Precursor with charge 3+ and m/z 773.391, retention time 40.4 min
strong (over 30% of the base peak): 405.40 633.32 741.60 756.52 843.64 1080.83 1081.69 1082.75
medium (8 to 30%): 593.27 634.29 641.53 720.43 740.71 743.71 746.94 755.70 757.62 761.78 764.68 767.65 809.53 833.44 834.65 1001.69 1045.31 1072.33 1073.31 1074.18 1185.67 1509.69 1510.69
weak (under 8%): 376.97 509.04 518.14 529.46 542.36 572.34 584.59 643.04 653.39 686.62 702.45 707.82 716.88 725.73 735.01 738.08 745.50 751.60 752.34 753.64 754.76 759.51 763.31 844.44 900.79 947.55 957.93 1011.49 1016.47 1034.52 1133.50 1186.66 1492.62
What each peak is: [(752.34, "y4"), (376.97, "y4++"), (809.53, "y5 +G"), (405.40, "y5++"), (1011.49, "y7 +SD"), (1185.67, "y9 +SS"), (593.27, "y9++"), (643.04, "y10++ +V"), (686.62, "y11++ +S"), (743.71, "y12++ +N"), (843.64, "y14++ +SL"), (957.93, "y16++ +ND"), (1001.69, "y17++ +S"), (633.32, "b4"), (720.43, "b5 +S"), (833.44, "b6 +L"), (947.55, "b7 +N"), (1034.52, "b8 +S"), (1133.50, "b9 +V"), (1509.69, "b13"), (755.70, "b13++"), (1072.33, "b17++"), (572.34, "y3-NH3"), (834.65, "y14-H2O++"), (702.45, "b5-H2O"), (1016.47, "b8-H2O"), (767.65, "p-H2O+++"), (634.29, "b4 isotope"), (1186.66, "y9 isotope"), (1510.69, "b13 isotope")]
Plausible peptides: {"(tmt)-SSNDSLNSVSSSDGYGK(tmt)R": "99%"}
Calculated monoisotopic mass: 2317.1552 Da; Share of listed intensity explained: 53%; Bonds covered: 12 of 17; Taxon: Homo sapiens; Observed mass: 2317.151 Da; Order taken from the database: N3-D4, S12-D13, Y15-K17

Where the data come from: The sample was sourced from Homo sapiens. Experimental condition: fraction: 18. Protease: trypsin. MS instrument: Orbitrap Fusion Lumos | fragmentation: CID. The fragment scans are low resolution (about ±0.5 m/z).